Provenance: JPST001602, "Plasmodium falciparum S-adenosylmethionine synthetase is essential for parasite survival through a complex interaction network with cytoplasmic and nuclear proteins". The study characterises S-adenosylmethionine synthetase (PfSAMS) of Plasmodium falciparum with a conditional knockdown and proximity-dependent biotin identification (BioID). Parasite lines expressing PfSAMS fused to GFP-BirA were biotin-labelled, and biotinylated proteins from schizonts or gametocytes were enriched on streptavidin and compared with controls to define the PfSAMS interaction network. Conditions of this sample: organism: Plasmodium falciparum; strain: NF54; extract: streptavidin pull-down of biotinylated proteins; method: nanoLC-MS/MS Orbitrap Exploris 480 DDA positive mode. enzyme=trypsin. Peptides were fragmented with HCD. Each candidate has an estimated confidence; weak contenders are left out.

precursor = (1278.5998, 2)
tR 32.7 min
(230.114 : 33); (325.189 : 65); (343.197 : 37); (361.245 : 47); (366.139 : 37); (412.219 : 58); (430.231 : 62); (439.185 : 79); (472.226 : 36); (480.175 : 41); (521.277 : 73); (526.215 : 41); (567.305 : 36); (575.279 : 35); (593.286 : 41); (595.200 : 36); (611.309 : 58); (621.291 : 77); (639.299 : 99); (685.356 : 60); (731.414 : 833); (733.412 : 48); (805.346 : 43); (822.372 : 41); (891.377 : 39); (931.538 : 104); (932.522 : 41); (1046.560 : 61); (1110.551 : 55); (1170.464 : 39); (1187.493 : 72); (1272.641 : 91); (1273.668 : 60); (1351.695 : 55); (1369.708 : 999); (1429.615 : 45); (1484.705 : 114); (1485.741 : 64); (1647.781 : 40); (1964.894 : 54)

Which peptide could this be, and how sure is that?
1. LTQSYNDSYDPPEDSIPLC(cam)TLK	almost certain, 99%

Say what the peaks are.
361.245 [y3], 521.277 [y4], 731.414 [y6], 931.538 [y8], 1046.560 [y9], 1272.641 [y11], 1369.708 [y12], 685.356 [y12^2], 1484.705 [y13], 1647.781 [y14], 343.197 [b3], 430.231 [b4], 593.286 [b5], 822.372 [b7], 1187.493 [b10], 1351.695 [y12-H2O], 325.189 [b3-H2O], 412.219 [b4-H2O], 575.279 [b5-H2O], 805.346 [b7-NH3], 891.377 [b8-H2O], 1170.464 [b10-NH3], 230.114 [internal TQ], 439.185 [internal DPPE], 472.226 [internal PLC(cam)T], 480.175 [internal SYND], 526.215 [internal PPEDS], 639.299 [internal PPEDSI]

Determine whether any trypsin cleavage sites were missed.
It has none.

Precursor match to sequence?
Calculated m/z: 1278.5942; error: +4.4 ppm.

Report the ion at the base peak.
Assignment for m/z 1369.708: y12, i.e. the last 12 residues (PPEDSIPLCTLK), charge 1+.